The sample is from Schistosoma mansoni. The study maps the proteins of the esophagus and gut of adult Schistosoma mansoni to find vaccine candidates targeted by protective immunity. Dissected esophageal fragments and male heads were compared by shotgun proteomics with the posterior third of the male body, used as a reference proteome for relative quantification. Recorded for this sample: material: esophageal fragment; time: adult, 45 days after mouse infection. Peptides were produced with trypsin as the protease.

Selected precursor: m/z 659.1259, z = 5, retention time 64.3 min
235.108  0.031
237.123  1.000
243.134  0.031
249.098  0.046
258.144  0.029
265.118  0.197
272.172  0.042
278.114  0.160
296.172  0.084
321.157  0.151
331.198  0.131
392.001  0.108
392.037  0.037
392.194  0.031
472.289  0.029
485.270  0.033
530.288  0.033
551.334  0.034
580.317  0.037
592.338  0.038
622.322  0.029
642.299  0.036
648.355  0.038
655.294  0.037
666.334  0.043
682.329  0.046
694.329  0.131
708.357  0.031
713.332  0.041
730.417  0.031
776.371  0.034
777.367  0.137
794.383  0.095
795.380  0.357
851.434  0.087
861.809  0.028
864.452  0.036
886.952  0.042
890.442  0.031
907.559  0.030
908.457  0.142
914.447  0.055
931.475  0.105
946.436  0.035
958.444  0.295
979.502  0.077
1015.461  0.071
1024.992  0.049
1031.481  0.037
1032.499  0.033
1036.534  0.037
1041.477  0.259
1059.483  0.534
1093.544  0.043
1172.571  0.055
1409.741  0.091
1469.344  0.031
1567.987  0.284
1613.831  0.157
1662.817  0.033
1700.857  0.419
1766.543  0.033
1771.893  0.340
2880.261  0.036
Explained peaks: {"internal-YA": 235.108, "a2": 237.123, "b2": 265.118, "y2": 272.172, "internal-GGY": 278.114, "y4^2+": 296.172, "y8^2+": 530.288, "b11-17^2+": 642.299, "y10^2+": 648.355, "b5": 682.329, "y7-17": 914.447, "y7": 931.475, "b7": 958.444, "b8-18": 1041.477, "b8": 1059.483, "b9": 1172.571, "y11": 1409.741, "y13": 1613.831, "y14": 1700.857, "y15": 1771.893}
Best hit: TYFNRFETLAGGYASGFNHVKPNEYRPR, 0.99
Elemental formula: C150H215N43O42 | Calculated mass: 3290.6010 Da | Cleavages seen: 14 of 27 | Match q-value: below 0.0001 | Source protein: Putative gelsolin (G4VIJ1) | Location: 140-167 | Organism: Schistosoma mansoni | Order not shown by the fragments: T1-Y2, F3-R5, F6-E7, A10-Y13, G16-F17, H19-V20, P22-E24, Y25-R26, P27-R28